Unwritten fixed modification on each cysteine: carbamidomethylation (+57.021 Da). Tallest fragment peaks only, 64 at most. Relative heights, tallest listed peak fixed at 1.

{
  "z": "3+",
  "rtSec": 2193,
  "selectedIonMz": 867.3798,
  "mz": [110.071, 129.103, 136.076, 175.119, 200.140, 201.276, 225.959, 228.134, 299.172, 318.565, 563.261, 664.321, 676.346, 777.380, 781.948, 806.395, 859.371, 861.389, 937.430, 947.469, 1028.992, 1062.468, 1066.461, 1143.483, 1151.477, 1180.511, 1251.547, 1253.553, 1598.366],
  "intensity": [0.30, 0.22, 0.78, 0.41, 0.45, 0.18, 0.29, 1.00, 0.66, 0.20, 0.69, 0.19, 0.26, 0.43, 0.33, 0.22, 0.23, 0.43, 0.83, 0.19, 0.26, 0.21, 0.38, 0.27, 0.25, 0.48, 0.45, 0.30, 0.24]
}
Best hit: NLAPVCGSDGNTYANECTLCVER (0.90)
Calculated monoisotopic mass: 2599.1101 Da
Share of listed intensity explained: 60%
Bonds covered: 9 of 22
Termini: one end was not made by the enzyme
Fragment assignments:
y1 +R: 175.119
y4 +CVE: 563.261
y5 +L: 676.346
y7 +CT: 937.430
y8 +E: 1066.461
y9 +N: 1180.511
y10 +A: 1251.547
y20^2+: 1151.477
b2 +NL: 228.134
b3 +A: 299.172
a2: 200.140
imm. Y: 136.076

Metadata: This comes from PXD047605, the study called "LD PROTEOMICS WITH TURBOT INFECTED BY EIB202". Material from Scophthalmus maximus was analysed. Sample details: material: liver lipid droplets; time: 48 hours post-injection; treatment: PBS injection (control). Cleavage enzyme: trypsin. Precursors were fragmented using HCD; instrument: Q Exactive HF.